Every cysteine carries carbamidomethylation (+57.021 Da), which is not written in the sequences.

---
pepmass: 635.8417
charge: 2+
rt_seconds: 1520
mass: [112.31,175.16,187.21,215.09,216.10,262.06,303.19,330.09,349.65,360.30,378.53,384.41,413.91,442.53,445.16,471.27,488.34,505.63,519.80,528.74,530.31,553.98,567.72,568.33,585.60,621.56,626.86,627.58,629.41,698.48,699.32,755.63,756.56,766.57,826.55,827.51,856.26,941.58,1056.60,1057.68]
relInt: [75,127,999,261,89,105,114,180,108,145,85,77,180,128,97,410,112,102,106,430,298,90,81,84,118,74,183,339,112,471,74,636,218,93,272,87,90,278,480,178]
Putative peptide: TLDDAGPLQGKR [0.99]
Monoisotopic mass: 1269.6677 Da | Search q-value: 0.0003 | Organism: Methylorubrum extorquens | Observed mass: 1269.669 Da | Order taken from the database: P7-L8
Peak assignments: 187.21 [a2] | 755.63 [y7] | 1056.60 [y10] | 698.48 [y6] | 528.74 [y10²⁺] | 471.27 [y9²⁺ or y4-NH3] | 941.58 [y9] | 826.55 [y8] | 215.09 [b2] | 756.56 [y7 isotope] | 626.86 [precursor-H2O²⁺] | 330.09 [b3] | 413.91 [y8²⁺] | 1057.68 [y10 isotope] | 360.30 [y3] | 175.16 [y1] | 585.60 [y11²⁺] | 303.19 [y2] | 488.34 [y4] | 519.80 [y10-H2O²⁺] | 445.16 [b4] | 827.51 [y8 isotope] | 378.53 [y7²⁺] | 699.32 [y6 isotope]

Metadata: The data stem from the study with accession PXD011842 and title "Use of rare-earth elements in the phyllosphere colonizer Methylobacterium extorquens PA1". The sample originates from Methylorubrum extorquens PA1. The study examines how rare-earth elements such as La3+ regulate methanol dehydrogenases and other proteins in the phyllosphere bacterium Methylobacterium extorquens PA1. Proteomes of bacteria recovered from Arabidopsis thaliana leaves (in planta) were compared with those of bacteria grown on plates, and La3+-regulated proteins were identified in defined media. Sample details: strain: PA1; material: bacterial cells. Enzymatic digestion was performed using trypsin. The fragmentation method was HCD, and the measurements were made on Orbitrap Fusion. Fragment m/z values are accurate only to about 0.5.